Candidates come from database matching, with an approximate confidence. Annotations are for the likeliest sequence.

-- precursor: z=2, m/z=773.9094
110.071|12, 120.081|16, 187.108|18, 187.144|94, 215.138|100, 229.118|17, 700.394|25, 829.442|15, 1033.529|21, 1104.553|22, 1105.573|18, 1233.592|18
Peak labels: y6 = 700.394; y7 = 829.442; y9 = 1033.529; y10 = 1104.553; y11 = 1233.592; b2 = 215.138; a2 = 187.144; internal VE = 229.118; imm. F = 120.081
Putative peptide: TLVEAGFEPTLVRD
Confidence: 90%
PTMs: none
Matched intensity: 87%
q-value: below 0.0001

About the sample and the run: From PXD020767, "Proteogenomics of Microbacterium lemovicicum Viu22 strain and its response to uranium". Sample organism: Microbacterium sp. LEw-1055. Conditions of this sample: strain: Viu22. Digestion protease: trypsin. Run on Q Exactive HF.